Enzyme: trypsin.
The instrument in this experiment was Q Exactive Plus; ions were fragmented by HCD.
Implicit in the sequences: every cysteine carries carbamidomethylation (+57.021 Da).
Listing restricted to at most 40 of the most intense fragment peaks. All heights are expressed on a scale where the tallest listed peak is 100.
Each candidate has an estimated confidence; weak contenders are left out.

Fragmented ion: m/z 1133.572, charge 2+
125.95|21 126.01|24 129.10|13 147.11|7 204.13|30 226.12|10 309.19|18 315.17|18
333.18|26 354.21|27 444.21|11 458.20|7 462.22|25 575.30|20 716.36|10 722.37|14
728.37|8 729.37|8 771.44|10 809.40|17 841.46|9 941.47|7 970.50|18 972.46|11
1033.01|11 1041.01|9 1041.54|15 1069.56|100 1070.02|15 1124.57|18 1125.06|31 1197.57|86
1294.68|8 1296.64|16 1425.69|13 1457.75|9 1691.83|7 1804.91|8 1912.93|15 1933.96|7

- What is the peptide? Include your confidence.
  KGPAPYNLEVPQYSFLEEGK (prob. 99%)

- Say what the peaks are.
  1069.56,b10
1197.57,y10
1125.06,parent-NH3^2
204.13,y2
354.21,b4
333.18,y3
462.22,y4
575.30,y5
315.17,y3-H2O
970.50,b9
1124.57,parent-H2O^2
809.40,y7
1296.64,y11
1912.93,y16
722.37,y6
129.10,y1-H2O
1425.69,y12
972.46,y8
444.21,y4-H2O
716.36,int. PYNLEV
226.12,int. PQ
1041.01,y18^2
1457.75,b13
841.46,b8
1804.91,b16
729.37,b13^2
728.37,b7
1294.68,b12
147.11,y1
1933.96,b17
1691.83,b15

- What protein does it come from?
  quinol--cytochrome-c reductase (AXG93_3384s1450, A0A176WGF2), residues 277 to 296.

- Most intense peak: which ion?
  Ion b10 is the peak at m/z 1069.56: the first 10 residues (KGPAPYNLEV), charge 1+.